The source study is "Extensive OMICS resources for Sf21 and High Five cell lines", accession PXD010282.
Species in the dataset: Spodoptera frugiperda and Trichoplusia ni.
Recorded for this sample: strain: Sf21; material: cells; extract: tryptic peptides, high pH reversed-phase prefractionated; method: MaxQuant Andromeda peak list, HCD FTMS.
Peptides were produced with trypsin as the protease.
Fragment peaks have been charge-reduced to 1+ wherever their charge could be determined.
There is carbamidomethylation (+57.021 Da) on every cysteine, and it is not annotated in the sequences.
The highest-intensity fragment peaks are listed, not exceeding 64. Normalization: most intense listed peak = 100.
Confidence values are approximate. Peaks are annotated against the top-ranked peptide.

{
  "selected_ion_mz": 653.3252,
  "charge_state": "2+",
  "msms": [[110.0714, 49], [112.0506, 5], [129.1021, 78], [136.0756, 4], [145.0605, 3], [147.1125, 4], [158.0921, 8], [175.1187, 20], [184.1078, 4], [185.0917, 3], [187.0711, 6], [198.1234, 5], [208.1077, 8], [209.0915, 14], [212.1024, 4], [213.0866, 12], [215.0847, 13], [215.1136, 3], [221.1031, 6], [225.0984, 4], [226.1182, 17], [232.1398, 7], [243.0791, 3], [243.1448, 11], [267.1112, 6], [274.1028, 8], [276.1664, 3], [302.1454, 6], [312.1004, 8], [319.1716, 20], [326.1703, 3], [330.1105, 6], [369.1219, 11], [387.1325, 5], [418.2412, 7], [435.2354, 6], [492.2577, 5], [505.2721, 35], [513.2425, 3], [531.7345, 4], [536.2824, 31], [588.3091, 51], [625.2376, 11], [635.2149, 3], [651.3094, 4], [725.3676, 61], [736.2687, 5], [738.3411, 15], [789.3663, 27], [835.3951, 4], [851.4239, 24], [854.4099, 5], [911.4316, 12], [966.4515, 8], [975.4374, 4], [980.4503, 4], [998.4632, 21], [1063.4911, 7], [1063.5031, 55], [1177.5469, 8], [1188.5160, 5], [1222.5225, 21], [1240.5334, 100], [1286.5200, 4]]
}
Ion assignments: 175.1187 y1 +R; 435.2354 y3 +PY; 536.2824 y4 +T; 651.3094 y5 +D; 738.3411 y6 +S; 851.4239 y7 +I; 966.4515 y8 +D; 1063.5031 y9 +P; 1177.5469 y10 +N; 243.1448 b2 +KN; 158.0921 y1-NH3; 226.1182 b2-NH3; 319.1716 b6-H2O++; 326.1703 int PDI; 136.0756 imm Y
Proposed sequence: KNPDISDTPYR [high]
Modified residues: none
Calculated monoisotopic mass: 1304.6361 Da
Intensity explained: 25%
Bond coverage: 9 of 10
Order not fixed by the main ion series: P9-Y10